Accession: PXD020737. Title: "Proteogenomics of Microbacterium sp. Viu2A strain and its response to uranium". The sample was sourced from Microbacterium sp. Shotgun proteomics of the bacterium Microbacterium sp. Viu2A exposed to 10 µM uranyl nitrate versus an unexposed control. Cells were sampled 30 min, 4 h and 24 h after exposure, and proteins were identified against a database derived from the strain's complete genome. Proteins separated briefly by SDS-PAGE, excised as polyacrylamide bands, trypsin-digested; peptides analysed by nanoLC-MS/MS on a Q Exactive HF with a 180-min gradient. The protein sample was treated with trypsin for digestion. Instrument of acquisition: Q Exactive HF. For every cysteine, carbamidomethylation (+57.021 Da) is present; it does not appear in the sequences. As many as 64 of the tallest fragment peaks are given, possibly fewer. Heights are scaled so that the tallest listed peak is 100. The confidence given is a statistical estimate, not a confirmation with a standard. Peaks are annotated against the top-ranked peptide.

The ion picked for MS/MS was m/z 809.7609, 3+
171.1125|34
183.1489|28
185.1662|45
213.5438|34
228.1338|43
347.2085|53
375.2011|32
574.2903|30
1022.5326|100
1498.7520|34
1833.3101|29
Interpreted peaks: y10+ 1022.5326, y14+ 1498.7520, b2+ 171.1125, b3+ 228.1338, b4+ 375.2011, a4+ 347.2085
Hits:
* AVGFVGSTPIAEYIYATAAANGKR: tentative
Precursor neutral mass: 2426.261 Da